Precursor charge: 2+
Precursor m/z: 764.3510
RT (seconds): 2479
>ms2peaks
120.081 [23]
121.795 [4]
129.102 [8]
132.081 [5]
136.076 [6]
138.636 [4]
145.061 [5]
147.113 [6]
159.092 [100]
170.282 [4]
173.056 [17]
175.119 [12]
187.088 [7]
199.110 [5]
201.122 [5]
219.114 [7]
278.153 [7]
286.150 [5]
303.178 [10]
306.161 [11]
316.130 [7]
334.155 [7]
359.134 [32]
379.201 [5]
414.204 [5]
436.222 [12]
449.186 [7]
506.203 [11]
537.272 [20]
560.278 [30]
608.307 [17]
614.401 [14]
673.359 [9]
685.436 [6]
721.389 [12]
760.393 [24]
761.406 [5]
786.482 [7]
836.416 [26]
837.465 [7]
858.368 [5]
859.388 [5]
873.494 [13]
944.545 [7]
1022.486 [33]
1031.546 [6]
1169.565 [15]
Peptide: [+43.0058]-EWFWDLATGTMK
Est. probability: 90%
Other contenders: none found
Modified residues: carbamylation on the N-terminus | Elemental formula: C71H98N16O20S | Calculated mass: 1526.6864 Da | Precursor error: +0.7 ppm | Matched intensity: 61% | Cleavages seen: 11 of 11 | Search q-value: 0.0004 | Neutral mass: 1526.687 Da | Order not shown by the fragments: none
Explained peaks:
  120.081 Imm-F
  129.102 y1-18
  145.061 a1
  147.113 y1
  159.092 Imm-W
  173.056 b1
  278.153 y2
  306.161 int(WF-28)
  334.155 int(WF)
  359.134 b2
  379.201 y3
  436.222 y4
  506.203 b3
  537.272 y5
  608.307 y6
  721.389 y7
  836.416 y8
  1022.486 y9
  1169.565 y10

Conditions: Organism: Homo sapiens. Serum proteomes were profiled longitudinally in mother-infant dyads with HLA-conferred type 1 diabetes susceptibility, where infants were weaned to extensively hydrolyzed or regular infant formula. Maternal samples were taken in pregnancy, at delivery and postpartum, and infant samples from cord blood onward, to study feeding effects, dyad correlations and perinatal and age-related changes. The digesting enzyme was trypsin. Precursors were fragmented using HCD; instrument: Q Exactive HF.